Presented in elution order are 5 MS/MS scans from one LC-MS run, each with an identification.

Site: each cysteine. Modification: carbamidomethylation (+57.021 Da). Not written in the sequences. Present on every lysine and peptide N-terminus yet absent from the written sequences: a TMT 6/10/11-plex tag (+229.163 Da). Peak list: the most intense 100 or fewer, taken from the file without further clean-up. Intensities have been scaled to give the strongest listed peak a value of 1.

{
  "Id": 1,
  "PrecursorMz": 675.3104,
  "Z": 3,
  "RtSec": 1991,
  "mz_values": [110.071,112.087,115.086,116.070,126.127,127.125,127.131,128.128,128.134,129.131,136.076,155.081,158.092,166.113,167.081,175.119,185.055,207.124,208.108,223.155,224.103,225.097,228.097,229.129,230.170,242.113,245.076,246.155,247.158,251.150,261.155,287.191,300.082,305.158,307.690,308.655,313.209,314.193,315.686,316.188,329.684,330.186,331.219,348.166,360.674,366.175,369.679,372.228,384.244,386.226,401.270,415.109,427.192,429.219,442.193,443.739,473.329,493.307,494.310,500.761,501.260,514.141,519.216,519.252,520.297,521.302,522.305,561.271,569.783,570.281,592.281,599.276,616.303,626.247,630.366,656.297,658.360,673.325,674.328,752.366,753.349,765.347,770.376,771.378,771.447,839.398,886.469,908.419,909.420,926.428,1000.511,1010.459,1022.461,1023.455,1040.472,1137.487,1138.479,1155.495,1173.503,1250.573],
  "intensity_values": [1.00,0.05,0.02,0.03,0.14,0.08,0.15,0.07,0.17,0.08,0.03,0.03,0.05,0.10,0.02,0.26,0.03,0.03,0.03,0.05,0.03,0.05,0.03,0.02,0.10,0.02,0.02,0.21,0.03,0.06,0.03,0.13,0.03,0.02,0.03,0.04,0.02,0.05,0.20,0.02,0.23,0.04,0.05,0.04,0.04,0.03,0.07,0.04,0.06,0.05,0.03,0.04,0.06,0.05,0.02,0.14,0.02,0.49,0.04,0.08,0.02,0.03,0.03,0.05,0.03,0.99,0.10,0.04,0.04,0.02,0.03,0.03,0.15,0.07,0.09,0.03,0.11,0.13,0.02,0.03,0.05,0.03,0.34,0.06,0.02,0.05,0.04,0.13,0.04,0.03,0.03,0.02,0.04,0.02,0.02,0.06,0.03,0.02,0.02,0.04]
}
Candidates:
1) GPHHLDNSS(ph)PGPGSEAR, probability 95%
Monoisotopic mass: 2022.9112 Da
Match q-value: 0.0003
Peak labels: 110.071 is immonium H, 112.087 is immonium R-NH3, 126.127 is tag reporter, 127.125 is tag reporter, 127.131 is tag reporter, 128.128 is tag reporter, 128.134 is tag reporter, 129.131 is tag reporter, 155.081 is internal PG, 158.092 is y1-NH3, 175.119 is y1, 223.155 is internal HL-CO, 224.103 is internal PGS-H2O, 229.129 is y2-NH3, 230.170 is whole tag, 242.113 is internal PGS, 246.155 is y2, 247.158 is y2 isotope, 251.150 is internal HL, 261.155 is b3++, 287.191 is b1, 308.655 is y6++, 329.684 is b4++, 330.186 is b4++ isotope, 366.175 is internal HLD, 384.244 is b2, 386.226 is b5++, 442.193 is internal PGSEA, 443.739 is b6++, 493.307 is a3, 494.310 is a3 isotope, 500.761 is b7++, 501.260 is b7++ isotope, 519.252 is y5, 521.302 is b3, 522.305 is b3 isotope, 599.276 is y6-NH3, 616.303 is y6, 630.366 is a4, 656.297 is y7-NH3, 658.360 is b4, 673.325 is y7, 674.328 is y7 isotope, 752.366 is y8-H2O, 770.376 is y8, 771.378 is y8 isotope, 771.447 is b5, 839.398 is y9-H3PO4, 886.469 is b6, 926.428 is y10-H3PO4, 1000.511 is b7, 1040.472 is y11-H3PO4, 1155.495 is y12-H3PO4

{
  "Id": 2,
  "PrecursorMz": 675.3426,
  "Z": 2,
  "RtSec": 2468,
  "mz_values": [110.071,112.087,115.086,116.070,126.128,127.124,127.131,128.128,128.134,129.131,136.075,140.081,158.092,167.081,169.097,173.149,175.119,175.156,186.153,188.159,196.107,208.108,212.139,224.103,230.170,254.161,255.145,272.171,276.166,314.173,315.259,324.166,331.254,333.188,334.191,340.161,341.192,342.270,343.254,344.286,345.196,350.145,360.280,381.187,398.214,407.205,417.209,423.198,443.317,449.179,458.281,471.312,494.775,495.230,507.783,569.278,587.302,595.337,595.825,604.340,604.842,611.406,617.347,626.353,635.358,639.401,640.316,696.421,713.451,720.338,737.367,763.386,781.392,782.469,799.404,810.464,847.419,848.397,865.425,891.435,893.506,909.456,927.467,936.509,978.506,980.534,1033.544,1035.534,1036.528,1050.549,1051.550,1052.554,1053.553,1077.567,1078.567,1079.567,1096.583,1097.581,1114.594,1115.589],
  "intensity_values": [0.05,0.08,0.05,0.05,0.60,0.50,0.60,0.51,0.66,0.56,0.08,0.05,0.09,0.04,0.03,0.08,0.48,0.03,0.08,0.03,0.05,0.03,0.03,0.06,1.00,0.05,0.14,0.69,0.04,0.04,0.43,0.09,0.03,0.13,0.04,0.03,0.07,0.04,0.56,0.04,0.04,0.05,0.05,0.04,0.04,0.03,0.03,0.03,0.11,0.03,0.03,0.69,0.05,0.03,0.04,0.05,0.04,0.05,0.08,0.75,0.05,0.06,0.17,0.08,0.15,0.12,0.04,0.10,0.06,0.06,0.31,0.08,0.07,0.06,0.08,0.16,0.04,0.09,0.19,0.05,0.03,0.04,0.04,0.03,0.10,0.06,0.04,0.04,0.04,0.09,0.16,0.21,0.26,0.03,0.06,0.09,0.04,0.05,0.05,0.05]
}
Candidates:
1) IQPAGNTS(ph)PR, probability 98%
Monoisotopic mass: 1348.6703 Da
Peak labels: 112.087 is immonium R-NH3, 126.128 is tag reporter, 127.124 is tag reporter, 127.131 is tag reporter, 128.128 is tag reporter, 128.134 is tag reporter, 129.131 is tag reporter, 158.092 is y1-NH3, 175.119 is y1, 230.170 is whole tag, 254.161 is y2-H2O, 255.145 is y2-NH3, 272.171 is y2, 315.259 is a1, 340.161 is internal PAGN, 341.192 is y3-H3PO4, 343.254 is b1, 443.317 is a2, 471.312 is b2, 611.406 is a4, 626.353 is precursor-H3PO4++, 639.401 is b4, 696.421 is b5, 781.392 is y8-H3PO4, 782.469 is a6, 810.464 is b6, 893.506 is b7-H2O, 909.456 is y9-H3PO4, 980.534 is b8-H3PO4

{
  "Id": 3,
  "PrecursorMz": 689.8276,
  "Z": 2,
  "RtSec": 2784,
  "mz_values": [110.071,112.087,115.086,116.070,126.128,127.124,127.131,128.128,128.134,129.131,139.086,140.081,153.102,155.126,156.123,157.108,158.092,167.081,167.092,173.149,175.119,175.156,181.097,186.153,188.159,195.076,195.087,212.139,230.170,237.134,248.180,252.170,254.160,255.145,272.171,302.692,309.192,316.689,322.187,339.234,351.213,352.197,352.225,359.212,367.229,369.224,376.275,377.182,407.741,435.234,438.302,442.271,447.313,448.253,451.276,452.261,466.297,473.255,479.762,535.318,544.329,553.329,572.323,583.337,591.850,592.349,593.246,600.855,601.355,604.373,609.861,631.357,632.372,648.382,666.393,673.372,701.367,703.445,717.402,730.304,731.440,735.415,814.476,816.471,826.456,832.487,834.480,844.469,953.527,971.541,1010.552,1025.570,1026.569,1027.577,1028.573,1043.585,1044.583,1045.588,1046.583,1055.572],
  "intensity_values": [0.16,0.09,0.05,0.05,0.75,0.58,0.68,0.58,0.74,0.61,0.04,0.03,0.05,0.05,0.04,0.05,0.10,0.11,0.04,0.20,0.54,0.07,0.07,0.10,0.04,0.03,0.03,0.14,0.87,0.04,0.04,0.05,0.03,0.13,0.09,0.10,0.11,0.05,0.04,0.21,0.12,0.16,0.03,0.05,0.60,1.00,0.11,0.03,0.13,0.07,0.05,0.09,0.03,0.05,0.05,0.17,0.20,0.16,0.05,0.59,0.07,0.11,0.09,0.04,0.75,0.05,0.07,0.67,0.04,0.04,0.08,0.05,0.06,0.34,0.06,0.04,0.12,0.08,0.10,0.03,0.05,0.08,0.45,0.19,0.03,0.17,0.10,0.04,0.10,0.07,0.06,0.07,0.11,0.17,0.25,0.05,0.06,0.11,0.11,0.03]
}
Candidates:
1) HVS(ph)PVT(ph)PPR, probability 99%
Monoisotopic mass: 1377.6410 Da
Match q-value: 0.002
Peak labels: 110.071 is immonium H, 112.087 is immonium R-NH3, 126.128 is tag reporter, 127.124 is tag reporter, 127.131 is tag reporter, 128.128 is tag reporter, 128.134 is tag reporter, 129.131 is tag reporter, 157.108 is y1-H2O, 158.092 is y1-NH3, 175.119 is y1, 230.170 is whole tag, 254.160 is y2-H2O, 255.145 is y2-NH3, 272.171 is y2, 316.689 is b4-H3PO4++, 339.234 is a1, 351.213 is y3-H2O, 352.197 is y3-NH3, 367.229 is b1, 369.224 is y3, 438.302 is a2, 452.261 is y4-H3PO4, 466.297 is b2, 535.318 is b3-H3PO4, 632.372 is b4-H3PO4, 648.382 is y6-H3PO4, 731.440 is b5-H3PO4

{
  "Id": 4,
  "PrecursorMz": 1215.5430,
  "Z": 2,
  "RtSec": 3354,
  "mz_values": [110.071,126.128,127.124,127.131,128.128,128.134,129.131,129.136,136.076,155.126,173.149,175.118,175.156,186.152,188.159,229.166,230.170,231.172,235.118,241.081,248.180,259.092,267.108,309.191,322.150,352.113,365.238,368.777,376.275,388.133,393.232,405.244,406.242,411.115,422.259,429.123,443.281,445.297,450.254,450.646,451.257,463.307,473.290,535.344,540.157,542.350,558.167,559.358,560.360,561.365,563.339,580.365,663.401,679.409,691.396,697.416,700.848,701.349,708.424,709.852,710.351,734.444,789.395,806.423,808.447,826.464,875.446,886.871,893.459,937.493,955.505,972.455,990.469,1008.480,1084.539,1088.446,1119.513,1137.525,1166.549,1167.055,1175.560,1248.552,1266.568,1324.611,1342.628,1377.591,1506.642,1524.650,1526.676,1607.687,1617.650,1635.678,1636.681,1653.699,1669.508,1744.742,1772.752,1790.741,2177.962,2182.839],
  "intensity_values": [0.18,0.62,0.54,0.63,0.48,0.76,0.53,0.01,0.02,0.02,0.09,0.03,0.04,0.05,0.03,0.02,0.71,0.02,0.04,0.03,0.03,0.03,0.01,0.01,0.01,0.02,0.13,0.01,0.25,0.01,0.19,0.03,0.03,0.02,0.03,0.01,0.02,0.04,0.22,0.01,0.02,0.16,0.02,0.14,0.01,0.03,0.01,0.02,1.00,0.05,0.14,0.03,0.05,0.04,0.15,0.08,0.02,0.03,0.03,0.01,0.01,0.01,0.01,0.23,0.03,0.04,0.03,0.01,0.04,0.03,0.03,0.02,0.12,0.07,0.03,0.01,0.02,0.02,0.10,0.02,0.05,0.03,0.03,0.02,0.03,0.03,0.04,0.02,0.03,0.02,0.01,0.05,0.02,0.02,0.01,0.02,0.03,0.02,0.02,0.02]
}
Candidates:
1) YGLQDS(ph)DEEEEEHPSK, probability 99%
Monoisotopic mass: 2429.0677 Da
Peak labels: 110.071 is immonium H, 126.128 is tag reporter, 127.124 is tag reporter, 127.131 is tag reporter, 128.128 is tag reporter, 128.134 is tag reporter, 129.131 is tag reporter, 129.136 is tag reporter, 136.076 is immonium Y, 230.170 is whole tag, 231.172 is whole tag isotope, 235.118 is internal HP, 241.081 is internal EE-H2O, 259.092 is internal EE, 267.108 is internal EH, 322.150 is internal HPS, 365.238 is a1, 376.275 is y1, 388.133 is internal EEE, 393.232 is b1, 422.259 is a2, 445.297 is y2-H2O, 450.254 is b2, 451.257 is b2 isotope, 463.307 is y2, 535.344 is a3, 542.350 is y3-H2O, 560.360 is y3, 561.365 is y3 isotope, 563.339 is b3, 663.401 is a4, 679.409 is y4-H2O, 691.396 is b4, 697.416 is y4, 789.395 is b5-NH3, 806.423 is b5, 808.447 is y5-H2O, 826.464 is y5, 875.446 is b6-H3PO4, 886.871 is b13-H3PO4++, 937.493 is y6-H2O, 955.505 is y6, 990.469 is b7-H3PO4, 1084.539 is y7, 1088.446 is b7, 1119.513 is b8-H3PO4, 1166.549 is precursor-H3PO4++, 1167.055 is precursor-H3PO4++ isotope, 1248.552 is b9-H3PO4, 1324.611 is y9-H2O, 1342.628 is y9, 1377.591 is b10-H3PO4, 1506.642 is b11-H3PO4, 1526.676 is y11-H3PO4, 1635.678 is b12-H3PO4, 1636.681 is b12-H3PO4 isotope, 1772.752 is b13-H3PO4

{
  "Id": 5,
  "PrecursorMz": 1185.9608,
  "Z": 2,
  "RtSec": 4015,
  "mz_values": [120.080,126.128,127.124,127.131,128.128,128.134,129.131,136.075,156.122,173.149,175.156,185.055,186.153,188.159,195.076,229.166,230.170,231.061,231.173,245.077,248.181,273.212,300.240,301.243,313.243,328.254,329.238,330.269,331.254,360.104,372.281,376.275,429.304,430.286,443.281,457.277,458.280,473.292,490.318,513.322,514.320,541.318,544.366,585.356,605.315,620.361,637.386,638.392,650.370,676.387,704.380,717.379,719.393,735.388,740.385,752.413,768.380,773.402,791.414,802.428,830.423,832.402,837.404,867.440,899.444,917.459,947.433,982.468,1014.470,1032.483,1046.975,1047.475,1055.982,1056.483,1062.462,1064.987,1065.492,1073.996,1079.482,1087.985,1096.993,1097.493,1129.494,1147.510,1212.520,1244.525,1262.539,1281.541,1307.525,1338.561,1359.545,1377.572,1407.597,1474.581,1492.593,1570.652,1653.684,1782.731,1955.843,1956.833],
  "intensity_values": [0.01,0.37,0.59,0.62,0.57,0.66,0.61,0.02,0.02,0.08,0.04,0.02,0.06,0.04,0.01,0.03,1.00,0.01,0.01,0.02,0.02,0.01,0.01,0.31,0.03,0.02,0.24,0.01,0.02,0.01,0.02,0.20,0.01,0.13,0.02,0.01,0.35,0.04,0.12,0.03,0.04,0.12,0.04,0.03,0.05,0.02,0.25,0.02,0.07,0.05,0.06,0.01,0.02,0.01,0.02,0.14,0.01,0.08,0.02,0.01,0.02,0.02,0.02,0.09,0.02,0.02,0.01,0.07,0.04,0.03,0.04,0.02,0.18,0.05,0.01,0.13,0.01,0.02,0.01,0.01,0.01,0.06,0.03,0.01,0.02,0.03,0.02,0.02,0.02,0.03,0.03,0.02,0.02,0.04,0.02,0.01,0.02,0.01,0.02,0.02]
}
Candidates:
1) VEM(ox)YS(ph)GS(ph)DDDDDFNK, probability 95%
Monoisotopic mass: 2369.9054 Da
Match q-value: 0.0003
Peak labels: 120.080 is immonium F, 126.128 is tag reporter, 127.124 is tag reporter, 127.131 is tag reporter, 128.128 is tag reporter, 128.134 is tag reporter, 129.131 is tag reporter, 136.075 is immonium Y, 230.170 is whole tag, 231.061 is internal DD, 231.173 is whole tag isotope, 301.243 is a1, 329.238 is b1, 376.275 is y1, 430.286 is a2, 458.280 is b2, 473.292 is y2-NH3, 490.318 is y2, 541.318 is b3-CH4SO, 605.315 is b3, 620.361 is y3-NH3, 637.386 is y3, 638.392 is y3 isotope, 704.380 is b4-CH4SO, 735.388 is y4-NH3, 740.385 is a4, 752.413 is y4, 768.380 is b4, 837.404 is b5-H3PO4, 867.440 is y5, 982.468 is y6, 1079.482 is y7-H2O, 1097.493 is y7, 1212.520 is y8, 1281.541 is y9-H3PO4, 1338.561 is y10-H3PO4

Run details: Sampled organism(s): Homo sapiens. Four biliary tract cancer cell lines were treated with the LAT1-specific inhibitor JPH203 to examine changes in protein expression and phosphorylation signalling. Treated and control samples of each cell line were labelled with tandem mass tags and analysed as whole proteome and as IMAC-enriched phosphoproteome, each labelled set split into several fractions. Experimental condition: strain: KKU-055; material: biliary tract cancer cells; extract: IMAC phosphopeptide enrichment. Enzymatic digestion was performed using trypsin. The instrument used was Q Exactive.